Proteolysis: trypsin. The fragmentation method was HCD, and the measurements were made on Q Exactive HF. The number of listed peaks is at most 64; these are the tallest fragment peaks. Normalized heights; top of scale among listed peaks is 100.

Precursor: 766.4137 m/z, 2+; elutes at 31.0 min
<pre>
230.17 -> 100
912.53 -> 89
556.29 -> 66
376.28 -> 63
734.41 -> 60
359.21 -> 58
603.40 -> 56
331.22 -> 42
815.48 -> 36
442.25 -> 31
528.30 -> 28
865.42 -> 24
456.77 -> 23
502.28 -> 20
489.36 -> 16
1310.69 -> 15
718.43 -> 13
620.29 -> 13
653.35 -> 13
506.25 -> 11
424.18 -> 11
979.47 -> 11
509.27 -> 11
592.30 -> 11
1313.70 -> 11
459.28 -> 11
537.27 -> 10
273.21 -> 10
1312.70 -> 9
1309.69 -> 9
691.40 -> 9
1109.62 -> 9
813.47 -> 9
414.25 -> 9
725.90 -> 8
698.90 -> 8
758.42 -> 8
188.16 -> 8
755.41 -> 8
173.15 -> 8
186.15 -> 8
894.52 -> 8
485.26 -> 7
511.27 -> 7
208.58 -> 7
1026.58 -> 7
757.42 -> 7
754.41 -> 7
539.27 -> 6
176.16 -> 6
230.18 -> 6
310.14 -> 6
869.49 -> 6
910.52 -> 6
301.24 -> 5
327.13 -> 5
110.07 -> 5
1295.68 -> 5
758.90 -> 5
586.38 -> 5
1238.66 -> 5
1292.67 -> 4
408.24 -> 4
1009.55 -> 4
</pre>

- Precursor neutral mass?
  Mass (neutral) 1530.813 Da, computed as (m/z − 1.00728) × 2.

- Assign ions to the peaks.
  230.17 = cleaved tag; 310.14 = int. PPD; 327.13 = int. PDN; 331.22 = a(1); 359.21 = b(1); 376.28 = y(1); 408.24 = y(5)++; 424.18 = int. NPPD; 442.25 = b(2)-CH4SO; 456.77 = y(6)++; 489.36 = y(2); 506.25 = b(2); 537.27 = int. PPDNI; 556.29 = b(3)-CH4SO; 586.38 = y(3)-NH3; 592.30 = a(3); 603.40 = y(3); 620.29 = b(3); 653.35 = b(4)-CH4SO; 718.43 = y(4); 734.41 = precursor-CH4SO++; 815.48 = y(5); 865.42 = b(6)-CH4SO; 894.52 = y(6)-H2O; 912.53 = y(6); 979.47 = b(7)-CH4SO; 1009.55 = y(7)-NH3; 1026.58 = y(7); 1109.62 = y(8)-CH4SO

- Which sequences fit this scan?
  1. (tmt)-EM(ox)NPPDNIK(tmt) (99%)

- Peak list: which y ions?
  y1, y2, y3, y4, y5, y6 and y7.

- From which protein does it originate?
  Interleukin-18 (IL18, Q14116), residues 121 to 129.